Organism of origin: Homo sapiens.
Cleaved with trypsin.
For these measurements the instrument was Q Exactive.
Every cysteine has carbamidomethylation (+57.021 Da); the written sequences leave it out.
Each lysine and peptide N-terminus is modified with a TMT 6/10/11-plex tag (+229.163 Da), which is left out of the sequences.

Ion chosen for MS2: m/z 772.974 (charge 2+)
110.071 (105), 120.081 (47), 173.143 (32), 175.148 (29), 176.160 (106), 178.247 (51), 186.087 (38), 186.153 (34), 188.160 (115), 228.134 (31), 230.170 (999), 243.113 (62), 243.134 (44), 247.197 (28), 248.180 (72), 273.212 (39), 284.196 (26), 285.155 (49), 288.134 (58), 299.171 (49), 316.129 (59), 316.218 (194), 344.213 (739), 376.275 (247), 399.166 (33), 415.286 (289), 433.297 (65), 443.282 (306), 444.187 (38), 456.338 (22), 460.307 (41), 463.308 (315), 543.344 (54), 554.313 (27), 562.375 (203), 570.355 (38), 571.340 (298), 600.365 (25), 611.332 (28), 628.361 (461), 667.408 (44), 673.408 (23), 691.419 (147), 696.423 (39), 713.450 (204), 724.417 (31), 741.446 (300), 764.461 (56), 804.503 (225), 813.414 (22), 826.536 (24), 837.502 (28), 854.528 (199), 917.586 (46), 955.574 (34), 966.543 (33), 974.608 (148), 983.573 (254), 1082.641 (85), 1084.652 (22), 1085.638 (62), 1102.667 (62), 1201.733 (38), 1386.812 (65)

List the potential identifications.
NVQGILEVSK
Confidence in the match: 99%

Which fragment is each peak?
whole tag at 230.170, b1 at 344.213, b4 at 628.361, y2 at 463.308, b2 at 443.282, b5 at 741.446, b3 at 571.340, a2 at 415.286, b7 at 983.573, y1 at 376.275, y5 at 804.503, a5 at 713.450, y3 at 562.375, b6 at 854.528, a1 at 316.218, y7 at 974.608, y4 at 691.419, b8 at 1082.641, y8 at 1102.667, y8-NH3 at 1085.638, precursor-NH3^2+ at 764.461, a3 at 543.344, QGI internal at 299.171, VQG internal at 285.155, y6 at 917.586, LE internal at 243.134, y9 at 1201.733, QG internal at 186.087, a7 at 955.574, b7-NH3 at 966.543, VQ internal at 228.134, b5-NH3 at 724.417, b4-NH3 at 611.332, b6-NH3 at 837.502, b3-NH3 at 554.313, GIL internal at 284.196, a4 at 600.365, a6 at 826.536, y4-H2O at 673.408, y8-H2O at 1084.652

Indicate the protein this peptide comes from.
ATP-dependent (S)-NAD(P)H-hydrate dehydratase (NAXD, Q8IW45), residues 163 to 172.

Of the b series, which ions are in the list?
b1, b2, b3, b4, b5, b6, b7 and b8.